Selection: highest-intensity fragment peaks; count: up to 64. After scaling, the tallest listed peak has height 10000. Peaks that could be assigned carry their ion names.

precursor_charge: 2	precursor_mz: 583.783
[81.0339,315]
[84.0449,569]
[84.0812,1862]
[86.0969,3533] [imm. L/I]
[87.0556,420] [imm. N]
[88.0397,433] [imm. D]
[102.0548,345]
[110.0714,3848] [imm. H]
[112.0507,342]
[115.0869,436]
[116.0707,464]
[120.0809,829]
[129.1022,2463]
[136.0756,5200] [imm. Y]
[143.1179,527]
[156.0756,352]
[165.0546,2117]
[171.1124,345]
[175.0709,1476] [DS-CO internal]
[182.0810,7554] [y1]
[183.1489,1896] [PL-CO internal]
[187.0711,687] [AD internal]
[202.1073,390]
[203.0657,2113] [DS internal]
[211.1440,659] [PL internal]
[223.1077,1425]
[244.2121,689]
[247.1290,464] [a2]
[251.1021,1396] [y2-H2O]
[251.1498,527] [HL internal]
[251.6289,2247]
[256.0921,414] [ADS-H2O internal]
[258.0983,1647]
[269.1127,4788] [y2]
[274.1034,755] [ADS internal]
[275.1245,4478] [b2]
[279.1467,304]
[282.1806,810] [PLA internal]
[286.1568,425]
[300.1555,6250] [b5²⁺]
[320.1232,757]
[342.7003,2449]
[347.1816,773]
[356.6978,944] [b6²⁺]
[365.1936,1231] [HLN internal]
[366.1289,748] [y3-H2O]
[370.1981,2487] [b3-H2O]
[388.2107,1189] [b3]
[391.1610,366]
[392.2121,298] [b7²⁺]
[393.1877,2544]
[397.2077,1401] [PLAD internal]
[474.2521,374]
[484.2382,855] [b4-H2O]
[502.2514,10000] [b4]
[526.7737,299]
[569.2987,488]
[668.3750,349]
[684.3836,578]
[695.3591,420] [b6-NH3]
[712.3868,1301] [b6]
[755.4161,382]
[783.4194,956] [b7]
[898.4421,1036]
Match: HHLNPLADSY
Conf.: 0.99
Alternative assignments: n/a
Chemical formula: C52H75N15O16
Calculated mass: 1165.5516 Da
Intensity explained: 71%
Bond coverage: 8 of 9
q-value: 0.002
Organism: Homo sapiens
Neutral mass: 1165.551 Da

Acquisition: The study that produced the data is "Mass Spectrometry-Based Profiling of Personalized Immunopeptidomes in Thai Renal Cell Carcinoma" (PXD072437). Organism(s): Homo sapiens. Which protease was used? None; the peptides were measured undigested. Acquired on Q Exactive HF.